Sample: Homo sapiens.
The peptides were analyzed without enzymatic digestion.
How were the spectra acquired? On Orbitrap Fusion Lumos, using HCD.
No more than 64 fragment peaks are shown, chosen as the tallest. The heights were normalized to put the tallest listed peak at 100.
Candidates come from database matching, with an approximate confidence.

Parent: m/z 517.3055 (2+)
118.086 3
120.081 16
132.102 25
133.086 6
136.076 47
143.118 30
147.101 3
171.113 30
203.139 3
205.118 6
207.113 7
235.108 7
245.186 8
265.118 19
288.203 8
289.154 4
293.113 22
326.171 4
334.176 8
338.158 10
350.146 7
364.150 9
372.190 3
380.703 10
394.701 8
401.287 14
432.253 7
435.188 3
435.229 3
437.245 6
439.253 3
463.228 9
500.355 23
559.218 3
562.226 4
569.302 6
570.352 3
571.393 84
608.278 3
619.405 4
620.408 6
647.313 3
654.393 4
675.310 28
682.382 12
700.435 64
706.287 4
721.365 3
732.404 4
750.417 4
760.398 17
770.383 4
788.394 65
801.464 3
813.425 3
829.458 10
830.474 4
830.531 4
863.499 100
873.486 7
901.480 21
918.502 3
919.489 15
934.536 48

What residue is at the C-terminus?
L/I, that is, leucine or isoleucine.

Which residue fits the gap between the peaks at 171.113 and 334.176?
Difference 163.063, in line with tyrosine (Y) (residue mass 163.063).

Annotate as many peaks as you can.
[(132.10, "y(1) +L"), (288.20, "y(2) +R"), (401.29, "y(3) +L"), (500.36, "y(4) +V"), (571.39, "y(5) +A"), (700.44, "y(6) +E"), (863.50, "y(7) +Y"), (432.25, "y(7)^2+"), (934.54, "y(8) +A"), (171.11, "b(2) +VA"), (334.18, "b(3) +Y"), (143.12, "a(2)"), (207.11, "int. AY-28"), (235.11, "int. AY"), (265.12, "int. YE-28"), (293.11, "int. YE"), (364.15, "int. AYE"), (435.19, "int. AYEA"), (136.08, "immonium Y")]

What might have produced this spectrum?
VAYEAVLRL
Match probability: 99%
Probably mixed in: IPDHPDLLL, charge 2, m/z 516.79; its peaks: y(2) 245.19, b(3) 326.17, b(4) 463.23, y(5) 570.35, b(6) 675.31, b(7) 788.39, b(8) 901.48, y(8) 919.49